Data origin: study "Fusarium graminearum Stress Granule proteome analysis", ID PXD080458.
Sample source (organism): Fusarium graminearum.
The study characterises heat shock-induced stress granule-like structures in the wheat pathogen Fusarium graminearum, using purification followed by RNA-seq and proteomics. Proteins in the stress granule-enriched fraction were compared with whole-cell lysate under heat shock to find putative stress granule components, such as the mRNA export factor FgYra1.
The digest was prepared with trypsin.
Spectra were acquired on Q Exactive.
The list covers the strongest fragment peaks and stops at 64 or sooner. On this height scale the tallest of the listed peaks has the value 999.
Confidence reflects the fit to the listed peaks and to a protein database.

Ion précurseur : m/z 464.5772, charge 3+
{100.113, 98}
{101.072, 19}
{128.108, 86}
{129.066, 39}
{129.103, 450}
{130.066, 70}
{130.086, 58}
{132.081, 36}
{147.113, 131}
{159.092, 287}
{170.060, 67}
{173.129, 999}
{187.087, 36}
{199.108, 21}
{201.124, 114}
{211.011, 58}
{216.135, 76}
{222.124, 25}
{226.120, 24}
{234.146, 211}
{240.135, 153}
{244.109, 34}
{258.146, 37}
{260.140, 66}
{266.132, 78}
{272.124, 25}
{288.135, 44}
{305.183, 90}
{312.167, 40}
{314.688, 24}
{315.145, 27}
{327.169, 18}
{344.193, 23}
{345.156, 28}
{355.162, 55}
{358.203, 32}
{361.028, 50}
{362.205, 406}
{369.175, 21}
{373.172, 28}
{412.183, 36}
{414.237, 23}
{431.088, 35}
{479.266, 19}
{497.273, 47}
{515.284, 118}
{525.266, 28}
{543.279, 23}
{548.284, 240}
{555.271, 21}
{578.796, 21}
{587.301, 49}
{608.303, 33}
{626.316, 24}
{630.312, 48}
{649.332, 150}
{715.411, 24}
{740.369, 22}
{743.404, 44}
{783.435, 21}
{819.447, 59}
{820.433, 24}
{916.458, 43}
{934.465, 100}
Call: SIEKDGLTWGASK
Reliability: secure, 99%
Theoretical neutral mass: 1390.7092 Da | Error: +0.4 ppm | Share of listed intensity explained: 76% | Bond coverage: 9 of 12 | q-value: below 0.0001 | From protein: Elongation factor 1-beta (FUG_LOCUS257877, A0A2H3FTD3) | Protein positions: 173-185 | Protein's organism: Gibberella zeae | Precursor neutral mass: 1390.710 Da
Peak annotations:
{100.113, 98} = ?
{101.072, 19} = internal-GA-28
{128.108, 86} = ?
{129.066, 39} = internal-GA
{129.103, 450} = y1-18
{130.066, 70} = ?
{130.086, 58} = y1-17
{132.081, 36} = ?
{147.113, 131} = y1
{159.092, 287} = immonium W
{170.060, 67} = ?
{173.129, 999} = a2
{187.087, 36} = ?
{199.108, 21} = ?
{201.124, 114} = b2
{211.011, 58} = ?
{216.135, 76} = y2-18
{222.124, 25} = ?
{226.120, 24} = ?
{234.146, 211} = y2
{240.135, 153} = internal-EK-18
{244.109, 34} = internal-WG
{258.146, 37} = internal-EK
{260.140, 66} = internal-TW-28
{266.132, 78} = y5-17^2
{272.124, 25} = ?
{288.135, 44} = internal-TW
{305.183, 90} = y3
{312.167, 40} = ?
{314.688, 24} = ?
{315.145, 27} = internal-WGA
{327.169, 18} = ?
{344.193, 23} = y4-18
{345.156, 28} = internal-TWG
{355.162, 55} = internal-EKD-18
{358.203, 32} = ?
{361.028, 50} = ?
{362.205, 406} = y4
{369.175, 21} = ?
{373.172, 28} = internal-EKD
{412.183, 36} = ?
{414.237, 23} = internal-KDGL
{431.088, 35} = ?
{479.266, 19} = ?
{497.273, 47} = ?
{515.284, 118} = ?
{525.266, 28} = ?
{543.279, 23} = ?
{548.284, 240} = y5
{555.271, 21} = ?
{578.796, 21} = ?
{587.301, 49} = y11-18^2
{608.303, 33} = ?
{626.316, 24} = ?
{630.312, 48} = b6
{649.332, 150} = y6
{715.411, 24} = ?
{740.369, 22} = ?
{743.404, 44} = ?
{783.435, 21} = ?
{819.447, 59} = ?
{820.433, 24} = ?
{916.458, 43} = y9-18
{934.465, 100} = y9